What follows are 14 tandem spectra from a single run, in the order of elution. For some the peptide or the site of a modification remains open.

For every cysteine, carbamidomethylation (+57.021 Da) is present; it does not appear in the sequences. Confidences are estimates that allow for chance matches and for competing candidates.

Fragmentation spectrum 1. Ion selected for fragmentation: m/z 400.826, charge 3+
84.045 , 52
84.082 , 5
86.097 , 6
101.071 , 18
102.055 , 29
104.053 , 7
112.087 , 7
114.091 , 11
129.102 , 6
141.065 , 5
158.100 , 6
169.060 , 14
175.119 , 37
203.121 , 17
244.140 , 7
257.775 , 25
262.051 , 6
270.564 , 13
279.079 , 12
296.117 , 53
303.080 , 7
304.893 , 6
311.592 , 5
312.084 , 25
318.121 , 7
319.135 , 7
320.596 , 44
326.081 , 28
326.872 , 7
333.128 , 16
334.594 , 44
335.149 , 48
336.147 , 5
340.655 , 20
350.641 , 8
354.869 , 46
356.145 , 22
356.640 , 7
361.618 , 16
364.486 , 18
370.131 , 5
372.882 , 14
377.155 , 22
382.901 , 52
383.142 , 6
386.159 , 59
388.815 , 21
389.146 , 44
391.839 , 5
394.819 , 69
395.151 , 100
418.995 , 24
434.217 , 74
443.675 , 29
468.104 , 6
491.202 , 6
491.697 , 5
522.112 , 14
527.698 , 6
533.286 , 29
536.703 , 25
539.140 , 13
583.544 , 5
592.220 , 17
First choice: QGEDAEVVCR with a calcium ion in place of two protons (+37.947 Da); the site is not settled
ID confidence: strong
Identified fragments: 175.119 = y1+, 335.149 = y2+, 434.217 = y3+, 533.286 = y4+, 350.641 = y5++, 386.159 = y6++, 443.675 = y7++, 296.117 = y7+++, 536.703 = y9++, 318.121 = y2-NH3+, 377.155 = y6-H2O++, 527.698 = y9-H2O++, 169.060 = b2-NH3+, 101.071 = a1+, 394.819 = p-H2O+++, 395.151 = p-NH3+++, 84.045 = imm. E-H2O, 102.055 = imm. E, 112.087 = imm. R-NH3

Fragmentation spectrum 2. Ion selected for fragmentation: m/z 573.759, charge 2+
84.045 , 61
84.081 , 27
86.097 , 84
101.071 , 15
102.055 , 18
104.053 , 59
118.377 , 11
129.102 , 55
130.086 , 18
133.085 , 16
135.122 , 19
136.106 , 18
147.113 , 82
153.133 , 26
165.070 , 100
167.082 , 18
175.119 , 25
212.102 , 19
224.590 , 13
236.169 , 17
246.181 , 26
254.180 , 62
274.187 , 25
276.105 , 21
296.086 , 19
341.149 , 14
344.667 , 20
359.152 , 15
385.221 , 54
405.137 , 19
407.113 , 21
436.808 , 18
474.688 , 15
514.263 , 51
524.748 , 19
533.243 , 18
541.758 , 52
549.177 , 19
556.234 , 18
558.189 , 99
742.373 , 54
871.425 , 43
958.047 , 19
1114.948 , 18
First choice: M(ox)QEDIEMTK(+6)
ID confidence: very strong
Molecular formula: C39[13C]6H77N11O19S2
Bond coverage: 5 of 8
Order taken from the database: M1-E3, D4-I5
Identified fragments: 153.133 = y1+, 254.180 = y2+, 385.221 = y3+, 514.263 = y4+, 742.373 = y6+, 135.122 = y1-H2O+, 136.106 = y1-NH3+, 236.169 = y2-H2O+, 212.102 = b2-CH4SO+, 541.758 = p-CH4SO++, 84.045 = imm. E-H2O, 86.097 = imm. L/I, 101.071 = imm. Q, 102.055 = imm. E, 104.053 = imm. M

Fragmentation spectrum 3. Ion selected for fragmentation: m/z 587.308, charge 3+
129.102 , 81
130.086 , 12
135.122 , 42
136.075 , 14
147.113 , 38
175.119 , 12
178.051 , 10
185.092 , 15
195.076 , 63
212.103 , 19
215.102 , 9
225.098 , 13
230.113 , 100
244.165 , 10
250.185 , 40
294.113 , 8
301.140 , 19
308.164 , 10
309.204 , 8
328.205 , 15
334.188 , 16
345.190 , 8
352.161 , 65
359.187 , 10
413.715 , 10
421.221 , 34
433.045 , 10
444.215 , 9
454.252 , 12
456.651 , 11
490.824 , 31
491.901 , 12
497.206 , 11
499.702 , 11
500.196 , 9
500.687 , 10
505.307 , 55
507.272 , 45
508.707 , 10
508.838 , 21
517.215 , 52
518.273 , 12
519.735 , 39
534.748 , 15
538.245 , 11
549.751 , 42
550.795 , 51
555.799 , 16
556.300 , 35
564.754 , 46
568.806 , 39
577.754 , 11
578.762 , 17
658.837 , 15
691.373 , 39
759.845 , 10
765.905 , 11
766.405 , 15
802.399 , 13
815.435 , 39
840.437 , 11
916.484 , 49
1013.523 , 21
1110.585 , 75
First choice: TQPVHSPPPQGEPSAPK(+6)
ID confidence: strong
Molecular formula: C71[13C]6H120N22O25
Bond coverage: 7 of 16
Order taken from the database: T1-Q2, P3-S6, P9-Q10, G11-E12, P13-A15, P16-K17
Identified fragments: 250.185 = y2+, 505.307 = y5+, 691.373 = y7+, 916.484 = y9+, 1013.523 = y10+, 507.272 = y10++, 1110.585 = y11+, 555.799 = y11++, 765.905 = y15++, 230.113 = b2+, 135.122 = y1-H2O+, 802.399 = y8-NH3+, 658.837 = y13-H2O++, 212.103 = b2-H2O+, 413.715 = b8-H2O++, 334.188 = internal PVH, 421.221 = internal PVHS, 518.273 = internal PVHSP, 766.405 = y15++ isotope

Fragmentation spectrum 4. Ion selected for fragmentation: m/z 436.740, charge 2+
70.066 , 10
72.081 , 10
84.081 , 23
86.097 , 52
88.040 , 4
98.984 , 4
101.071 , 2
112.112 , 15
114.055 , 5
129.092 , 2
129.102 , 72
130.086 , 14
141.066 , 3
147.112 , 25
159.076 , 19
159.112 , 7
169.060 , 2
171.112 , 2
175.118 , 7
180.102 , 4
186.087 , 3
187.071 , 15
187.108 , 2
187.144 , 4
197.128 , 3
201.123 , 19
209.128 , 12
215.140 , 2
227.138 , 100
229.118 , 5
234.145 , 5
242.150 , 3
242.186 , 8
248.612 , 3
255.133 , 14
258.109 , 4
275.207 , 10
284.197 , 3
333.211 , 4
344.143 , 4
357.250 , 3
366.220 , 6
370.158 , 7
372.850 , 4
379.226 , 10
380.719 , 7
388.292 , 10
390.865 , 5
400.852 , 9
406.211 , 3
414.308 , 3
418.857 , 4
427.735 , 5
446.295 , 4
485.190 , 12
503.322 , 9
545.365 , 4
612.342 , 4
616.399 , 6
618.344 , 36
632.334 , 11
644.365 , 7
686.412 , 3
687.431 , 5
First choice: (+26)-DLDDLKK
ID confidence: moderate
Identified fragments: 147.112 = y1+, 275.207 = y2+, 388.292 = y3+, 503.322 = y4+, 618.344 = y5+, 366.220 = y6++, 255.133 = b2+, 370.158 = b3+, 485.190 = b4+, 129.102 = y1-H2O+, 130.086 = y1-NH3+, 114.055 = a1+, 227.138 = a2+, 427.735 = p-H2O++, 201.123 = internal LD-CO, 229.118 = internal LD, 242.186 = internal LK, 344.143 = internal LDD, 84.081 = imm. K-NH3, 86.097 = imm. L/I, 88.040 = imm. D

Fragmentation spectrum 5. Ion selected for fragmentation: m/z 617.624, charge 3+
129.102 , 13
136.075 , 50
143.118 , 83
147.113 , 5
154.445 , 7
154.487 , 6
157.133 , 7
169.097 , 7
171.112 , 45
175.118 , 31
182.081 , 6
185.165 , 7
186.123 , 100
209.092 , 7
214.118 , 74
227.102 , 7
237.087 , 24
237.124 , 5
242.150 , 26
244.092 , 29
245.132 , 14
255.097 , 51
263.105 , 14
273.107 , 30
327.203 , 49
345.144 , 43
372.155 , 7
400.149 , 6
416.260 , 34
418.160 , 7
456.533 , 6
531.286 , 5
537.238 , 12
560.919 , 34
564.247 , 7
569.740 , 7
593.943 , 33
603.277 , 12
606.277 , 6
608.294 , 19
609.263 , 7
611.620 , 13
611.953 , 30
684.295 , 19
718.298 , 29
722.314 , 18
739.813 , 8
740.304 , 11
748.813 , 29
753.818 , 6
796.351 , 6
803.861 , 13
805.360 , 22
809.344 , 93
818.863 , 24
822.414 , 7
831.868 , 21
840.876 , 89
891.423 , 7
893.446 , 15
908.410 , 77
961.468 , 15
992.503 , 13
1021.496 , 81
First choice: AVAIETQPAQGESDAVAR + a calcium ion in place of two protons (+37.947 Da) (site open)
ID confidence: weak
Identified fragments: 175.118 = y1+, 416.260 = y4+, 531.286 = y5+, 569.740 = y11++, 684.295 = y13++, 748.813 = y14++, 805.360 = y15++, 537.238 = y15+++, 840.876 = y16++, 560.919 = y16+++, 593.943 = y17+++, 171.112 = b2+, 242.150 = b3+, 739.813 = y14-H2O++, 740.304 = y14-NH3++, 796.351 = y15-H2O++, 831.868 = y16-H2O++, 992.503 = b10-NH3+, 143.118 = a2+, 611.620 = p-H2O+++

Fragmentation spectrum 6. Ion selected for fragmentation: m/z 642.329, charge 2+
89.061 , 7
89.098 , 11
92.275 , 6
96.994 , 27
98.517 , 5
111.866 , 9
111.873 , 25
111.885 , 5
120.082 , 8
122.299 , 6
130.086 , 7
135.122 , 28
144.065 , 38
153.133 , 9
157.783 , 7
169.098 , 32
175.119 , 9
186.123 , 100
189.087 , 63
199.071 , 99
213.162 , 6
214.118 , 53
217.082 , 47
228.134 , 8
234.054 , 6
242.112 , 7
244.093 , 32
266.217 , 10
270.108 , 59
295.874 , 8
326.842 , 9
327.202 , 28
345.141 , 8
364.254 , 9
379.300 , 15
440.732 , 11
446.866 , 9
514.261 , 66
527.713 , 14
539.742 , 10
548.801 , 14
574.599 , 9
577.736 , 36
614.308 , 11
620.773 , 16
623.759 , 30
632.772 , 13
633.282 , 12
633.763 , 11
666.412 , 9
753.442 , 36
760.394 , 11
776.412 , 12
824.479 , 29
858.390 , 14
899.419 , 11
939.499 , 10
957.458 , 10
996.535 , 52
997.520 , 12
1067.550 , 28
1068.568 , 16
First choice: DTAGDASESALLK(+6)
ID confidence: very strong
Molecular formula: C46[13C]6H88N14O23
Bond coverage: 9 of 12
Order taken from the database: D1-T2, E8-A10
Identified fragments: 153.133 = y1+, 266.217 = y2+, 379.300 = y3+, 666.412 = y6+, 753.442 = y7+, 824.479 = y8+, 939.499 = y9+, 996.535 = y10+, 1067.550 = y11+, 217.082 = b2+, 345.141 = b4+, 135.122 = y1-H2O+, 199.071 = b2-H2O+, 270.108 = b3-H2O+, 189.087 = a2+, 244.093 = internal AGD

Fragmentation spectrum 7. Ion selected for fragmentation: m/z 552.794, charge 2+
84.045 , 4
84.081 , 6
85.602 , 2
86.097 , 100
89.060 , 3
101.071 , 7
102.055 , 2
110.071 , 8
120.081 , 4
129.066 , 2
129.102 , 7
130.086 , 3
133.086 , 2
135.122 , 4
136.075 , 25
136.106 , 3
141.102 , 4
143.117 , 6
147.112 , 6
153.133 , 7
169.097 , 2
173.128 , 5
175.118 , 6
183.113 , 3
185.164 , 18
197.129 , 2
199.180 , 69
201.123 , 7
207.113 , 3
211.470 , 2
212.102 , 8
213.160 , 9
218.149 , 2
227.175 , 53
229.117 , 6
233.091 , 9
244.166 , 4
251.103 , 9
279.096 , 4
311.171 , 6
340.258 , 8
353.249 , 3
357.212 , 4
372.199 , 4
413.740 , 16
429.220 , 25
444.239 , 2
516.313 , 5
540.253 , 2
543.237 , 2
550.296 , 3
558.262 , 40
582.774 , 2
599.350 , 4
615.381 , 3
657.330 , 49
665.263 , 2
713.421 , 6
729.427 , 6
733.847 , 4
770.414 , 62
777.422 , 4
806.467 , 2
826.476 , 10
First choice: YDPNVYSIK(+6)
ID confidence: moderate
Identified fragments: 153.133 = y1+, 353.249 = y3+, 516.313 = y4+, 615.381 = y5+, 729.427 = y6+, 826.476 = y7+, 413.740 = y7++, 279.096 = b2+, 135.122 = y1-H2O+, 136.106 = y1-NH3+, 251.103 = a2+, 311.171 = internal PNV, 86.097 = imm. L/I, 136.075 = imm. Y

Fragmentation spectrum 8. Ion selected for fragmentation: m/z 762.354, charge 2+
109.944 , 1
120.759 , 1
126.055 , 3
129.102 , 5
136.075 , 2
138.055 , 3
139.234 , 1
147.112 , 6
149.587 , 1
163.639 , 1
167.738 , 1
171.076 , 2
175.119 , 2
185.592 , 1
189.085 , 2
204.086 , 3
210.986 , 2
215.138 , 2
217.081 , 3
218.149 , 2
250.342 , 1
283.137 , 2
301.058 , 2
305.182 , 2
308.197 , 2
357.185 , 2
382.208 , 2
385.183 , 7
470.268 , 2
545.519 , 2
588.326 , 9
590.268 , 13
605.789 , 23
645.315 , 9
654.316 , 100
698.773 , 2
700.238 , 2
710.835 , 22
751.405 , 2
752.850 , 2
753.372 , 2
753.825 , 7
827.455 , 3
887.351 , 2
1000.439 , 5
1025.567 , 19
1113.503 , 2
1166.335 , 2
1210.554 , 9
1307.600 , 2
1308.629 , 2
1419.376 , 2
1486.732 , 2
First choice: TDPPIIEGNMESAK with a sodium ion in place of a proton (+21.982 Da); the site is not settled
ID confidence: strong
Identified fragments: 147.112 = y1+, 218.149 = y2+, 305.182 = y3+, 887.351 = y8+, 1000.439 = y9+, 605.789 = y11++, 654.316 = y12++, 217.081 = b2+, 129.102 = y1-H2O+, 645.315 = y12-H2O++, 189.085 = a2+, 308.197 = internal PPI

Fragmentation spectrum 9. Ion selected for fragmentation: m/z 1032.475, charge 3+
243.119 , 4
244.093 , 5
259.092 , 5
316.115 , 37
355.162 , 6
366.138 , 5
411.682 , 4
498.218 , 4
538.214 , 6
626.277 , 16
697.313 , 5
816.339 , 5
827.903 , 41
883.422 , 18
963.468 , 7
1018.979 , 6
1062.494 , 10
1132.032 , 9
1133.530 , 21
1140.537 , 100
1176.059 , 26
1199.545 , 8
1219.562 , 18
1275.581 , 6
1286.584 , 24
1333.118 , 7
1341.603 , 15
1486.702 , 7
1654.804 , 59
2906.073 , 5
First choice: GEEVDQSAPEQE(me)QPATVSHEEEQASTIR
ID confidence: very weak
Other candidates: GEEVDQSAPE(me)QEQPATVSHEEEQASTIR - very weak
The doubt is over which residue is modified.
Identified fragments, assuming the first: 1062.494 = y9+, 1199.545 = y10+, 1286.584 = y11+, 1486.702 = y13+, 1654.804 = y15+, 827.903 = y15++, 963.468 = y17++, 1140.537 = y20++, 1176.059 = y21++, 1219.562 = y22++, 316.115 = b3+, 816.339 = b8+, 883.422 = y16-NH3++, 1018.979 = y18-NH3++, 1132.032 = y20-NH3++, 244.093 = internal DQ, 259.092 = internal EE, 355.162 = internal PEQ, 498.218 = internal PEQE(me), 626.277 = internal PEQE(me)Q

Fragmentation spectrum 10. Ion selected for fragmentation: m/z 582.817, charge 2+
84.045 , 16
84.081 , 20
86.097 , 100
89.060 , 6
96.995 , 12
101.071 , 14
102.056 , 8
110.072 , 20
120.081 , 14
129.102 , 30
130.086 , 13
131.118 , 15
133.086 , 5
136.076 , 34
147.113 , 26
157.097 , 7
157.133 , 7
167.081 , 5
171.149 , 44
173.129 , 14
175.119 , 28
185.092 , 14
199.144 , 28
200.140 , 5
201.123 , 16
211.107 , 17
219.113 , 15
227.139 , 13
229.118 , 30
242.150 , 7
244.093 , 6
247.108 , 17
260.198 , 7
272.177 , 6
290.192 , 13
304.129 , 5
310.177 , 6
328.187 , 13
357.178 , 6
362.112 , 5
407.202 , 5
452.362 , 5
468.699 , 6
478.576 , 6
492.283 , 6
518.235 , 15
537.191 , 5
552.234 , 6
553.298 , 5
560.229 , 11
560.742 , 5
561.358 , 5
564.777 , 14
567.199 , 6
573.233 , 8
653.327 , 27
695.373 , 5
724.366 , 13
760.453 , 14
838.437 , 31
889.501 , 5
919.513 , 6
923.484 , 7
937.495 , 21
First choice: (+26)-YGGTAQSLTLK
ID confidence: moderate
Identified fragments: 147.113 = y1+, 260.198 = y2+, 561.358 = y5+, 760.453 = y7+, 247.108 = b2+, 304.129 = b3+, 129.102 = y1-H2O+, 130.086 = y1-NH3+, 272.177 = y5-H2O++, 219.113 = a2+, 84.045 = imm. Q-NH3, 84.081 = imm. K-NH3, 86.097 = imm. L/I, 101.071 = imm. Q, 136.076 = imm. Y

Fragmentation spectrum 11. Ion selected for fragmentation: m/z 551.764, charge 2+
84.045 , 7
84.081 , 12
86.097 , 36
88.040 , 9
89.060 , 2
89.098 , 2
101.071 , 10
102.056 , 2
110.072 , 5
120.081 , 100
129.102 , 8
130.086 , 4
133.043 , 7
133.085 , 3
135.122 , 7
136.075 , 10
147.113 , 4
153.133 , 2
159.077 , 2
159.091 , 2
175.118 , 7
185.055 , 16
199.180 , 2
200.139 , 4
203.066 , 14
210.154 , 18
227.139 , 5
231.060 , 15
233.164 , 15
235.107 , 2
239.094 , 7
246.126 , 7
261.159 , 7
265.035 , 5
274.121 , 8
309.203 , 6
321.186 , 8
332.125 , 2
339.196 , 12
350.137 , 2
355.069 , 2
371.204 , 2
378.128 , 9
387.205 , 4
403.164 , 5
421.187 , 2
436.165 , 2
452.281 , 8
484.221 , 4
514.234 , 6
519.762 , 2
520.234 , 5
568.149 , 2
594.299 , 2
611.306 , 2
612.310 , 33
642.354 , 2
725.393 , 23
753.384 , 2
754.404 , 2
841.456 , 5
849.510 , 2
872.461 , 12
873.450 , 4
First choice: DDFLCLEGK(+6)
ID confidence: very strong
Molecular formula: C41[13C]6H73N11O17S
Bond coverage: 7 of 8
Order taken from the database: none
Identified fragments: 153.133 = y1+, 210.154 = y2+, 339.196 = y3+, 452.281 = y4+, 612.310 = y5+, 725.393 = y6+, 872.461 = y7+, 231.060 = b2+, 378.128 = b3+, 135.122 = y1-H2O+, 321.186 = y3-H2O+, 594.299 = y5-H2O+, 88.040 = a1+, 203.066 = a2+, 350.137 = a3+, 233.164 = internal FL-CO, 246.126 = internal LC-CO, 261.159 = internal FL, 274.121 = internal LC, 387.205 = internal LCL, 403.164 = internal CLE, 421.187 = internal FLC, 84.045 = imm. E-H2O, 86.097 = imm. L/I, 102.056 = imm. E, 120.081 = imm. F, 133.043 = imm. C(cam)

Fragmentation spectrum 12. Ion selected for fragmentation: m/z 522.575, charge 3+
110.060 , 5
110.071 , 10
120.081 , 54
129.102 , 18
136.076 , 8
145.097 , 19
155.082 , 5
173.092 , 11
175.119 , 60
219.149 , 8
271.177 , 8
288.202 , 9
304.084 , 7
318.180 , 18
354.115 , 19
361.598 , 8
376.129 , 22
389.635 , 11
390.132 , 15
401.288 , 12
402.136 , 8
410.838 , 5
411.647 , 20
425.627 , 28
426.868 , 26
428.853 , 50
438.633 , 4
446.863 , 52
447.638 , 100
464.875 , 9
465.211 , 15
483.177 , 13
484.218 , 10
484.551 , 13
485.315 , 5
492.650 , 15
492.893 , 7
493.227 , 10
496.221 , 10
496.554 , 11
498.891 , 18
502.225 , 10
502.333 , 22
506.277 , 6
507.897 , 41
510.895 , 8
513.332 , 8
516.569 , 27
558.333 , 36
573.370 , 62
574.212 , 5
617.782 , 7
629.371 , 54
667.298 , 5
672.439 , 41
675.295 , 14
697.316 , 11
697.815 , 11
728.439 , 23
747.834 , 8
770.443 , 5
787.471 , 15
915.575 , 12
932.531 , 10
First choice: none found

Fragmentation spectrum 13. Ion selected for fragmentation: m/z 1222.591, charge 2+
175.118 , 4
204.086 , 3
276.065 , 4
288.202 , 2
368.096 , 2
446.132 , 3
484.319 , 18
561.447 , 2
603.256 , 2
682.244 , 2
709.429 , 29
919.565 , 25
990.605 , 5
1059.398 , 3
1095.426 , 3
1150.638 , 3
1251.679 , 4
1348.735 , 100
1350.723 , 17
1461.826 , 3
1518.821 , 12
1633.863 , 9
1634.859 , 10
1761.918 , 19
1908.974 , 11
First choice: CDSTAFGADGLPTCAPLPQPVLR as its M+1 isotope
ID confidence: very strong
Molecular formula: C105H167N29O34S2
Bond coverage: 15 of 22
Order taken from the database: C1-D2, S3-A5, G7-A8, P16-L17, P18-Q19, P20-V21
Identified fragments: 175.118 = y1+, 288.202 = y2+, 484.319 = y4+, 709.429 = y6+, 919.565 = y8+, 990.605 = y9+, 1150.638 = y10+, 1251.679 = y11+, 1348.735 = y12+, 1461.826 = y13+, 1518.821 = y14+, 1633.863 = y15+, 1761.918 = y17+, 1908.974 = y18+, 276.065 = b2+, 682.244 = b6+, 1095.426 = b11+, 446.132 = b4-H2O+, 1634.859 = y15+ isotope

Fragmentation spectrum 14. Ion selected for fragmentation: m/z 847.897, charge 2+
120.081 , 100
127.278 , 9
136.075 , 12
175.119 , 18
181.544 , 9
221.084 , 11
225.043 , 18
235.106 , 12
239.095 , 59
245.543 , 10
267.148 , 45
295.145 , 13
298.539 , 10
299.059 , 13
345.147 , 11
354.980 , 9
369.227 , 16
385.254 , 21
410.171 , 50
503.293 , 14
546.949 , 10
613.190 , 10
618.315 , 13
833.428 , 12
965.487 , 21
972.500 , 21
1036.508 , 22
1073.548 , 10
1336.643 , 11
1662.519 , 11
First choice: FFDFTGM(ox)TLDQSLR as its M+1 isotope
ID confidence: strong
Molecular formula: C76H112N18O24S
Bond coverage: 6 of 13
Order taken from the database: F4-T5, G6-L9, Q11-L13
Identified fragments: 175.119 = y1+, 503.293 = y4+, 618.315 = y5+, 1036.508 = y9+, 295.145 = b2+, 410.171 = b3+, 267.148 = a2+, 120.081 = imm. F

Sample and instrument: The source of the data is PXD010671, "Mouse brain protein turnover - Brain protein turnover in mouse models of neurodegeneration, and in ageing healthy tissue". Origin (species): Mus musculus. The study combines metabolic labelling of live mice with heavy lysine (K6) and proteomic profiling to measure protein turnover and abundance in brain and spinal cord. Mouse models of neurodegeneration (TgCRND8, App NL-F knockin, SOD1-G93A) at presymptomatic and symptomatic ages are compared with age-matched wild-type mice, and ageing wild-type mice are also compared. Proteins were subjected to digestion with trypsin. Instrument = Q Exactive; fragmentation = HCD.